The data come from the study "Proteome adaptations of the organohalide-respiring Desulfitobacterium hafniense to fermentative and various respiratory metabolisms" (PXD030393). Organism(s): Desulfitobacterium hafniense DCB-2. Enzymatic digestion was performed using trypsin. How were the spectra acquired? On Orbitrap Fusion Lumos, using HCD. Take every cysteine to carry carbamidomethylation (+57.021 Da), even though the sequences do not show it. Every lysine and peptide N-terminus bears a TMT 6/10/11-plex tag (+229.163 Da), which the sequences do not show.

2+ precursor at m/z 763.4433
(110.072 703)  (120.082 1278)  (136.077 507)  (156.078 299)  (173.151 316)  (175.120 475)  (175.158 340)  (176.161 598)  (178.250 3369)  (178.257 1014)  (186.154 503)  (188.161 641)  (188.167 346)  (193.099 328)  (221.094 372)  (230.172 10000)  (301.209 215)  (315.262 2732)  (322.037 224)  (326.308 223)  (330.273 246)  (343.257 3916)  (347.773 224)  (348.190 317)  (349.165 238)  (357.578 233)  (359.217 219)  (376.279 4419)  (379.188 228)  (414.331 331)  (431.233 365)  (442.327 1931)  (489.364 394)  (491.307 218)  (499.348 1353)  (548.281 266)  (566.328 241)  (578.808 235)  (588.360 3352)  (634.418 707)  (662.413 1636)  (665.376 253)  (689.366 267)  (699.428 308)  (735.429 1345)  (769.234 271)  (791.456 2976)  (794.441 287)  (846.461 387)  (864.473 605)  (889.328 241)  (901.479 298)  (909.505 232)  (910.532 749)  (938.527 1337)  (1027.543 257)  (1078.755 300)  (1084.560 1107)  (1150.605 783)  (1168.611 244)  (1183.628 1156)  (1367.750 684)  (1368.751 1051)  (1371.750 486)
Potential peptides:
1. IVGYEFPDK: confident
PTMs: only the fixed ones
Chemical formula: C67[13C]8H114N12[15N]2O19
Calculated monoisotopic mass: 1524.8594 Da
Matched intensity: 72%
Source protein: Uncharacterized protein (Dhaf_0377, B8G1S1)
Observed mass: 1524.872 Da
Residues the ladder does not order: none
Peak identities:
(110.072 703)(?)  (120.082 1278)(immonium F)  (136.077 507)(immonium Y)  (156.078 299)(?)  (173.151 316)(?)  (175.120 475)(?)  (175.158 340)(?)  (176.161 598)(?)  (178.250 3369)(?)  (178.257 1014)(?)  (186.154 503)(?)  (188.161 641)(?)  (188.167 346)(?)  (193.099 328)(internal GY-CO)  (221.094 372)(internal GY)  (230.172 10000)(tag ion)  (301.209 215)(?)  (315.262 2732)(a1)  (322.037 224)(?)  (326.308 223)(?)  (330.273 246)(?)  (343.257 3916)(b1)  (347.773 224)(?)  (348.190 317)(?)  (349.165 238)(?)  (357.578 233)(?)  (359.217 219)(y4-H2O++)  (376.279 4419)(y1)  (379.188 228)(?)  (414.331 331)(a2)  (431.233 365)(?)  (442.327 1931)(b2)  (489.364 394)(?)  (491.307 218)(y2)  (499.348 1353)(b3)  (548.281 266)(?)  (566.328 241)(?)  (578.808 235)(?)  (588.360 3352)(y3)  (634.418 707)(a4)  (662.413 1636)(b4)  (665.376 253)(?)  (689.366 267)(?)  (699.428 308)(?)  (735.429 1345)(y4)  (769.234 271)(?)  (791.456 2976)(b5)  (794.441 287)(?)  (846.461 387)(y5-H2O)  (864.473 605)(y5)  (889.328 241)(?)  (901.479 298)(?)  (909.505 232)(?)  (910.532 749)(a6)  (938.527 1337)(b6)  (1027.543 257)(y6)  (1078.755 300)(?)  (1084.560 1107)(y7)  (1150.605 783)(b8)  (1168.611 244)(?)  (1183.628 1156)(y8)  (1367.750 684)(?)  (1368.751 1051)(?)  (1371.750 486)(?)